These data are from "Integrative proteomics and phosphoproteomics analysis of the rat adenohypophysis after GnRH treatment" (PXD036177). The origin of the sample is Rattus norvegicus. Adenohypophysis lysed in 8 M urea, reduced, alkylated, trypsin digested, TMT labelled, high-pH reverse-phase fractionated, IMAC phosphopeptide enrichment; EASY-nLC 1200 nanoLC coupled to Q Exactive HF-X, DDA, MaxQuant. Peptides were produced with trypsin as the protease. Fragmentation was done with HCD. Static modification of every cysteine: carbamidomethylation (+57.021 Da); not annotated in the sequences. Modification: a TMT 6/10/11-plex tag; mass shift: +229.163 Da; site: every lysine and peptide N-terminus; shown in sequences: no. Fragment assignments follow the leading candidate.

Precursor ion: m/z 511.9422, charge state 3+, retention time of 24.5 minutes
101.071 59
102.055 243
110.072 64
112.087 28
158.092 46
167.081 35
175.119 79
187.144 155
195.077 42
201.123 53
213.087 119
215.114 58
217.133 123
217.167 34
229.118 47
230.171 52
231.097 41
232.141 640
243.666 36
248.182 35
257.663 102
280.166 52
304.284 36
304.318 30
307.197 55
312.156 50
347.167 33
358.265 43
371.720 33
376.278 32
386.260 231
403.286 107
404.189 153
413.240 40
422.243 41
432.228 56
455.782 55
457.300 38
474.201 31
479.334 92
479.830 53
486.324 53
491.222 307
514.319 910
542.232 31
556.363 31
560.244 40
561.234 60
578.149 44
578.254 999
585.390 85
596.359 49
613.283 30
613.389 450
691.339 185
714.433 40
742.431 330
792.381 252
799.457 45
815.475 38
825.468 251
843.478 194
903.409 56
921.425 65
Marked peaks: {"y1 +R": 175.119, "y2 +G": 232.141, "y3 +D": 347.167, "y4 +G": 404.189, "y5 +S": 491.222, "y6 +S": 578.254, "y7 +I": 691.339, "y8 +T": 792.381, "y9 +E": 921.425, "b2 +GV": 386.260, "b3 +Q": 514.319, "b4 +V": 613.389, "b5 +E": 742.431, "b6 +T": 843.478, "y1-NH3": 158.092, "y2-NH3": 215.114, "y6-H2O": 560.244, "b4-NH3": 596.359, "b6-H2O": 825.468, "a2": 358.265, "a3": 486.324, "a4": 585.390, "a5": 714.433, "int(IS)": 201.123, "int(ET-H2O)": 213.087, "int(VE)": 229.118, "int(ET)": 231.097, "Imm-Q": 101.071, "Imm-E": 102.055, "Imm-R-NH3": 112.087, "whole tag": 230.171}
Candidate: GVQVETISSGDGR - 99%
Mods: only the fixed ones
Calculated mass: 1532.7997 Da
Matched intensity: 78%
Backbone bonds with an ion: 11 of 12
Protein: Peptidyl-prolyl cis-trans isomerase FKBP1A (Fkbp1a, Q62658)
Location: 2-14
Neutral mass: 1532.805 Da
Residues whose order the peaks leave open: G1-V2